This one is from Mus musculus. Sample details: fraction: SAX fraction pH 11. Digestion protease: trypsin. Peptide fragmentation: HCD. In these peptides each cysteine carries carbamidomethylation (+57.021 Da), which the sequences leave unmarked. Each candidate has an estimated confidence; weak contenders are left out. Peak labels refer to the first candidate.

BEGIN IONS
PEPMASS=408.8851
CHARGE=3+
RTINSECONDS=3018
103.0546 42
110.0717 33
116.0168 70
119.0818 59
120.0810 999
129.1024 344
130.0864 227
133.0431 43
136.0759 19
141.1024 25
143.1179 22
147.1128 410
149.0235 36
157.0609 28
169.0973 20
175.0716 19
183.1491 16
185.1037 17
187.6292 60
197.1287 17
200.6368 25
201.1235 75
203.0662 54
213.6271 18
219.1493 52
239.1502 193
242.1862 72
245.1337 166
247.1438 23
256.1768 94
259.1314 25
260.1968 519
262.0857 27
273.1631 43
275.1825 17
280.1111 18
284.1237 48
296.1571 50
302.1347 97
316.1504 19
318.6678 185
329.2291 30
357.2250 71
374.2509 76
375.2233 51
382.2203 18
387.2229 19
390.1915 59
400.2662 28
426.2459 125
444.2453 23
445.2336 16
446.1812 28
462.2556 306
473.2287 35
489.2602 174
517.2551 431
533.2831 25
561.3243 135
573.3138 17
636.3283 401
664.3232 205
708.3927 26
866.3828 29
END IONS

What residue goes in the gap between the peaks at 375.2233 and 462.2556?
The step is 87.0323; serine (S) has residue mass 87.0320 and matches it.

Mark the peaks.
y1 +K = 147.11; y2 +L = 260.20; y3 +D = 375.22; y4 +S = 462.26; y5 +V = 561.32; y6 +F = 708.39; b2 +VR = 256.18; b3 +T = 357.23; b4 +C = 517.26; b4^2 = 259.13; b5 +F = 664.32; y1-H2O = 129.10; y1-NH3 = 130.09; y2-H2O = 242.19; y4-H2O = 444.25; y4-NH3 = 445.23; b2-NH3 = 239.15; b2-NH3^2 = 120.08; a3 = 329.23; a4 = 489.26; a5 = 636.33; internal SD-CO = 175.07; internal SD = 203.07; internal FV-CO = 219.15; internal FV = 247.14; internal TC = 262.09; internal VSD-H2O = 284.12; internal VSD = 302.13; internal SDL = 316.15; immonium C(cam) = 133.04

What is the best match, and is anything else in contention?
{"VRTCFVSDLK": 0.99}

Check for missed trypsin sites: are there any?
1 skipped, after R2.

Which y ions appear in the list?
y1, y2, y3, y4, y5 and y6.

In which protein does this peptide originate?
Actin-related protein 10 (Actr10, Q9QZB7), residues 212 to 221.

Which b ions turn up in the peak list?
b2, b3, b4 and b5.